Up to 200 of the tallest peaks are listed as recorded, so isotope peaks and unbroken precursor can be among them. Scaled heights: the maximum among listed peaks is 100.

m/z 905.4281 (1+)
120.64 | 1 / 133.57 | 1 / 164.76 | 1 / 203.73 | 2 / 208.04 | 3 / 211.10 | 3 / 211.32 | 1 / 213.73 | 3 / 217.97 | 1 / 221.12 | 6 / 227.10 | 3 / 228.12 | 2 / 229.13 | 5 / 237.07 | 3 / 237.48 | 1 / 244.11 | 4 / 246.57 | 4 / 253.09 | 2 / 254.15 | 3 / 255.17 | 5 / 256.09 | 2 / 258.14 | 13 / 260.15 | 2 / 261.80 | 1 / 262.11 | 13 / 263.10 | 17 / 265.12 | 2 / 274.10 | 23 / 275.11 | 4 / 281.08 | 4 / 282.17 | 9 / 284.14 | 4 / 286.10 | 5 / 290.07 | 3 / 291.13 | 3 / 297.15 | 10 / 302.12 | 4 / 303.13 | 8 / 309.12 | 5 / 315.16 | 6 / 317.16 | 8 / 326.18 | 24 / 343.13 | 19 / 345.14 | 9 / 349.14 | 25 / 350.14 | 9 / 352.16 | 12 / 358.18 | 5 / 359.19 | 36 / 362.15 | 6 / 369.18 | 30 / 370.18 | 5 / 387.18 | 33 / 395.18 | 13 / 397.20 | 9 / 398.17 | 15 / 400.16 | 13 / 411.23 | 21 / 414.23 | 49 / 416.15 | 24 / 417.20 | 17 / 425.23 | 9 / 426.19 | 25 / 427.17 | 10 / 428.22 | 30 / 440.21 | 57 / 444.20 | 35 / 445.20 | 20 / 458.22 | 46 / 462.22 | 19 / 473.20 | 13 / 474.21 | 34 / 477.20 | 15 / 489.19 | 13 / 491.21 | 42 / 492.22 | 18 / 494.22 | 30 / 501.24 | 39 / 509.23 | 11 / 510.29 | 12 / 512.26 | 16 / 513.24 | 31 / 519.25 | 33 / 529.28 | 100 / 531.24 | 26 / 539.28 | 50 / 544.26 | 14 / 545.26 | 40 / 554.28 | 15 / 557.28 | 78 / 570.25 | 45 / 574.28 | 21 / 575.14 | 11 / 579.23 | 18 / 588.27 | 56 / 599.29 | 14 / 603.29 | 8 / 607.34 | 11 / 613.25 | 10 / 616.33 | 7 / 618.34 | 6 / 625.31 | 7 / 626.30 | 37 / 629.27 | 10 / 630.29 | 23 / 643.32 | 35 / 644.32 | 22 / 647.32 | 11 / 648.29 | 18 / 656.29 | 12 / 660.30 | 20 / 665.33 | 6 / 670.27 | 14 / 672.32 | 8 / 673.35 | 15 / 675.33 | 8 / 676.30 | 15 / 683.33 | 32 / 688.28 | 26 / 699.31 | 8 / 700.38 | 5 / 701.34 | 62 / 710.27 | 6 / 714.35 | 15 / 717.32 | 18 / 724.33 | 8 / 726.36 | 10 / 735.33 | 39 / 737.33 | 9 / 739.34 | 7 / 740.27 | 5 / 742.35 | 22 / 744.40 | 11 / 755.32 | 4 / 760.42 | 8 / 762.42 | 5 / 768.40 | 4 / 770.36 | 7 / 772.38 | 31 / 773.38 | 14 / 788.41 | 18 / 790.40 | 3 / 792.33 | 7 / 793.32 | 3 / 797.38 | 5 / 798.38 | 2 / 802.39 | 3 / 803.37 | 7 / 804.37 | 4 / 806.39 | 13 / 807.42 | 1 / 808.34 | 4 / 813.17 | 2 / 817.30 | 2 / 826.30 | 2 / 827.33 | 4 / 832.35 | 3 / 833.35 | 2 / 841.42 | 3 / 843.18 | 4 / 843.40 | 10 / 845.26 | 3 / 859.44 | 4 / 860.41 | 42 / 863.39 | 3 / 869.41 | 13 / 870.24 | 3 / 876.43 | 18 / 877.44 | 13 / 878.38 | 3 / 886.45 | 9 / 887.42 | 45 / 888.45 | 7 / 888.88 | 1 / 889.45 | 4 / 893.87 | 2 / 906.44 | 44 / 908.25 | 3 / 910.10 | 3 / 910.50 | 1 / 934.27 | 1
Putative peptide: AVSEGLSGW (confident)
Mods: none; Calculated monoisotopic mass: 904.4290 Da; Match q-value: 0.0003; From protein: Ankyrin repeat and KH domain-containing protein 1 (ANKHD1, Q8IWZ3); Position in protein: 2407-2415; Species: Homo sapiens; Order taken from the database: A1-V2
Ions assigned: 244.11 (y2-H2O), 256.09 (int(SEG-H2O)), 258.14 (b3), 262.11 (y2), 274.10 (int(SEG)), 275.11 (int(SEG) M+1), 315.16 (int(GLSG)), 349.14 (y3), 350.14 (y3 M+1), 359.19 (a4), 369.18 (b4-H2O), 387.18 (b4), 426.19 (b5-H2O), 444.20 (b5), 445.20 (b5 M+1), 462.22 (y4), 501.24 (y5-H2O), 519.25 (y5), 529.28 (a6), 539.28 (b6-H2O), 557.28 (b6), 626.30 (b7-H2O), 630.29 (y6-H2O), 648.29 (y6), 673.35 (a8), 683.33 (b8-H2O), 701.34 (b8), 717.32 (y7-H2O), 735.33 (y7), 887.42 (p-H2O)

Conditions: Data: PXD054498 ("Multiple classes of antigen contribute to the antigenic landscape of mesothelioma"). Sampled organism(s): Homo sapiens. Conditions of this sample: material: pleural effusion cells; clinical group: epithelioid malignant pleural mesothelioma; extract: HLA class I peptides (W6/32 immunoprecipitation). The peptides under study were measured in the absence of a protease digestion step. Instrument of acquisition: Bruker Daltonics timsTOF series.